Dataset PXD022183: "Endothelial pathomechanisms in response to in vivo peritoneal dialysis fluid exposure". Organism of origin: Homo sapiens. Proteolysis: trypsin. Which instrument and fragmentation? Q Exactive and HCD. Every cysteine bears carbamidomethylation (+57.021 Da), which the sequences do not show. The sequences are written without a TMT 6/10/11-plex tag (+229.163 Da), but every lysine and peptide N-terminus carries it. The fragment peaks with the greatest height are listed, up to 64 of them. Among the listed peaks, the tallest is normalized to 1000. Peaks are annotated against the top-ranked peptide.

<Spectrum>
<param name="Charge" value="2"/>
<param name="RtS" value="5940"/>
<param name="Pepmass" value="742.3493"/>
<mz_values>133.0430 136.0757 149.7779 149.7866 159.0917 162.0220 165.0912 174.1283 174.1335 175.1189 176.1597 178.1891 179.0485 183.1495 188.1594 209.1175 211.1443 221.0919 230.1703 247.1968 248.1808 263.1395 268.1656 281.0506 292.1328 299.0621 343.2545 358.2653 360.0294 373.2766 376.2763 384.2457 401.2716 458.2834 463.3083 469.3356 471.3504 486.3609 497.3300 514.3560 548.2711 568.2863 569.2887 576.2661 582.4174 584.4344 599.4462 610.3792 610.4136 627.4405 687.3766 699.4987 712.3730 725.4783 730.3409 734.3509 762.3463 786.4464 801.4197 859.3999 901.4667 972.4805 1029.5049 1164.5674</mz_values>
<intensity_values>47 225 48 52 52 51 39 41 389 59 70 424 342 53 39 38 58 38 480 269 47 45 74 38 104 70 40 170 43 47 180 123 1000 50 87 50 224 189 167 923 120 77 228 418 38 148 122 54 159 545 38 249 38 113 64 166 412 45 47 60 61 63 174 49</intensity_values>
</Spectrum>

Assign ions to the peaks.
y1 +C = 179.05 | y2 +I = 292.13 | b3 +GCE = 576.27 | b4 +W = 762.35 | b5 +P = 859.40 | b6 +L = 972.48 | b7 +G = 1029.50 | a3 = 548.27 | a4 = 734.35 | immonium C(cam) = 133.04 | immonium Y = 136.08 | immonium W = 159.09 | whole tag = 230.17

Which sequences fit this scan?
GCEWPLGYIC [0.99]

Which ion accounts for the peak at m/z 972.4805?
The peak at m/z 972.4805 is assigned to b6, which represents the first 6 residues (GCEWPL), charge 1+.

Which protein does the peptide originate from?
Macrophage mannose receptor 1 (MRC1, P22897), residues 477 to 486.